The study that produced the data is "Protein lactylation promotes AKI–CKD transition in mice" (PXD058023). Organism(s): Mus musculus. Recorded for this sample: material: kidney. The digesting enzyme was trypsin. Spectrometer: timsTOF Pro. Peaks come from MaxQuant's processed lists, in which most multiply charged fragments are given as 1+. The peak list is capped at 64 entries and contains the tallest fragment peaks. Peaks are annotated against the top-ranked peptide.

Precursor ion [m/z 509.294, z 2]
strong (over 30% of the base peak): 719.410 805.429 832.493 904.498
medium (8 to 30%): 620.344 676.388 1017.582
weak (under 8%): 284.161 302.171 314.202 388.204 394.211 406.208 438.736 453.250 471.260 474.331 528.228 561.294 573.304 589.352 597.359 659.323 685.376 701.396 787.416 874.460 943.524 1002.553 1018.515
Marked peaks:
| m/z | ion |
|---|---|
| 805.43 | y6 |
| 904.50 | y7 |
| 1017.58 | prec |
| 676.39 | y5 |
| 787.42 | y6-H2O |
| 589.35 | y4 |
| 474.33 | y3 |
| 394.21 | y6-H2O++ |
Likeliest peptide: IVESDK(hib)LK (leaning) or IVESDKLK(hib) (doubtful)
Positional isomers that this scan does not fully resolve.
Protein match: Alpha-methylacyl-CoA racemase (Amacr, O09174)
Location: 371-378